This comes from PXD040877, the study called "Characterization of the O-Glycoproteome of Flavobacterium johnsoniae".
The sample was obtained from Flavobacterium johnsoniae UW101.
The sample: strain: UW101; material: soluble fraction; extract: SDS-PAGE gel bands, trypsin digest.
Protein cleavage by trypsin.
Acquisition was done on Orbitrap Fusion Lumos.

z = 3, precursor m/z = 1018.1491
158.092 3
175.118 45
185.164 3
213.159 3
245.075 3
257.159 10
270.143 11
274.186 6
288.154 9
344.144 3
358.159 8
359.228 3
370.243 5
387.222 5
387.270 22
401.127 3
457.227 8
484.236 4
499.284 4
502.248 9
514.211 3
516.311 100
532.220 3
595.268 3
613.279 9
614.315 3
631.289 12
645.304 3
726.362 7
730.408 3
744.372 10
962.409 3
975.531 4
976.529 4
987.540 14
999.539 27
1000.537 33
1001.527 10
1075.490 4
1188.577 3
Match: LAESINTAMHHGENVLM[+15.9949]ILDQDSNEVR, tentative, 45% / LAESINTAM[+15.9949]HHGENVLMILDQDSNEVR, doubtful, 15%
The site of the modification is ambiguous.
Assigned peaks under the best match:
158.092 3 y_1-NH3
175.118 45 y_1
185.164 3 ?
213.159 3 ?
245.075 3 ?
257.159 10 y_2-NH3
270.143 11 ?
274.186 6 y_2
288.154 9 ?
344.144 3 ?
358.159 8 ?
359.228 3 ?
370.243 5 ?
387.222 5 ?
387.270 22 ?
401.127 3 ?
457.227 8 ?
484.236 4 ?
499.284 4 ?
502.248 9 ?
514.211 3 ?
516.311 100 ?
532.220 3 ?
595.268 3 ?
613.279 9 ?
614.315 3 ?
631.289 12 ?
645.304 3 ?
726.362 7 ?
730.408 3 ?
744.372 10 ?
962.409 3 y_8
975.531 4 ?
976.529 4 ?
987.540 14 ?
999.539 27 ?
1000.537 33 ?
1001.527 10 ?
1075.490 4 y_9
1188.577 3 y_10